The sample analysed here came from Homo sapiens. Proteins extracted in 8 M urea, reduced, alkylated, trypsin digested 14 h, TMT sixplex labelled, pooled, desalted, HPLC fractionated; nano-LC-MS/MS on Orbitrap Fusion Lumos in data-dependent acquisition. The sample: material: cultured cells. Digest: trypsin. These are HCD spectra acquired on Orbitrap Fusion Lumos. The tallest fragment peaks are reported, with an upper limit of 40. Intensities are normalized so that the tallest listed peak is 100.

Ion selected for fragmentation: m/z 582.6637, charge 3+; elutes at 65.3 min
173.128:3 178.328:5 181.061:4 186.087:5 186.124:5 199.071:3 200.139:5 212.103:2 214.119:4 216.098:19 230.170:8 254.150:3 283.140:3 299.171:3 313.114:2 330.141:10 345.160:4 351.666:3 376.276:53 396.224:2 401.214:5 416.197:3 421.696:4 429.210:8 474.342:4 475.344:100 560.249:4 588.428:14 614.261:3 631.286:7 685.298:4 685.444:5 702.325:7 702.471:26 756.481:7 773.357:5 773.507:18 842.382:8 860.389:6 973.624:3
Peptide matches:
1. SQNVMAAASIANIVK[TMT6plex], probability 0.99
Modifications: a TMT 6/10/11-plex tag on K15
Formula: C72[13C]4H133N20[15N]O23S
Share of listed intensity explained: 90%
Protein match: T-complex protein 1 subunit alpha (TCP1, P17987)
Position in protein: 19-33
Organism: Homo sapiens
Order not shown by the fragments: S1-Q2
Peak annotations:
- y2, 475.344
- y1, 376.276
- y4, 702.471
- b2, 216.098
- y5, 773.507
- y3, 588.428
- b3, 330.141
- b9-H2O, 842.382
- b4, 429.210
- cleaved tag, 230.170
- b7, 702.325
- b6, 631.286
- y5-NH3, 756.481
- b9, 860.389
- a4, 401.214
- y4-NH3, 685.444
- NV-CO internal, 186.124
- AN internal, 186.087
- b8, 773.357
- b5, 560.249
- b7-NH3, 685.298
- NVM internal, 345.160
- NV internal, 214.119
- y7, 973.624
- b2-NH3, 199.071
- NVMA internal, 416.197
- IAN internal, 299.171
- b6-NH3, 614.261
- b3-NH3, 313.114